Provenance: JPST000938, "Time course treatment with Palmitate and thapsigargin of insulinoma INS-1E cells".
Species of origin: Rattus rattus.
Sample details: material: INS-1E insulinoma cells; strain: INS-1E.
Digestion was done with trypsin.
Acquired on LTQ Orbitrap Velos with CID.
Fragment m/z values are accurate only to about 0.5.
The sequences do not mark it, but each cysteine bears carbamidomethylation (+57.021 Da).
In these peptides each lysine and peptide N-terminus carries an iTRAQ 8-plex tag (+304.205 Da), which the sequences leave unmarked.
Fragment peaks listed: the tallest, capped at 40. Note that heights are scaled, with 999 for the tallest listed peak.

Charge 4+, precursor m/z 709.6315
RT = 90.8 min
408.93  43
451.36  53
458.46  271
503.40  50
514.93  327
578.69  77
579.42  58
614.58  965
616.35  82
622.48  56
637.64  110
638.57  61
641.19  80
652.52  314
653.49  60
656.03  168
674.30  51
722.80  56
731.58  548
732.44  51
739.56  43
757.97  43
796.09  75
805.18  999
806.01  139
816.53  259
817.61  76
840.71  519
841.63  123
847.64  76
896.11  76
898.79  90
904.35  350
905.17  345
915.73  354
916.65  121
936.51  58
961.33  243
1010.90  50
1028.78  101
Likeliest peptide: VVLAEVIQAFSAPENAVRM[+15.9949]DEAR
Reliability: firm, 99%
Alternative assignments: none
PTMs: oxidation on M19 | Formula: C116[13C]7H203N34[15N]O39S | Stretches of unproven order: V1-V2, A4-E5, F10-A12, P13-R18, M19-R23
Annotated peaks:
408.93  43 "none"
451.36  53 "none"
458.46  271 "b6^2"
503.40  50 "b2"
514.93  327 "none"
578.69  77 "none"
579.42  58 "none"
614.58  965 "b9^2"
616.35  82 "b3"
622.48  56 "none"
637.64  110 "y5"
638.57  61 "y5 isotope"
641.19  80 "none"
652.52  314 "y11^2"
653.49  60 "none"
656.03  168 "none"
674.30  51 "none"
722.80  56 "none"
731.58  548 "y13^2 or b11^2"
732.44  51 "none"
739.56  43 "none"
757.97  43 "none"
796.09  75 "y14-H2O^2"
805.18  999 "y14^2"
806.01  139 "none"
816.53  259 "b5"
817.61  76 "b5 isotope"
840.71  519 "y15^2"
841.63  123 "none"
847.64  76 "none"
896.11  76 "none"
898.79  90 "none"
904.35  350 "y16^2"
905.17  345 "none"
915.73  354 "b6"
916.65  121 "b6 isotope"
936.51  58 "none"
961.33  243 "y17^2"
1010.90  50 "none"
1028.78  101 "b7"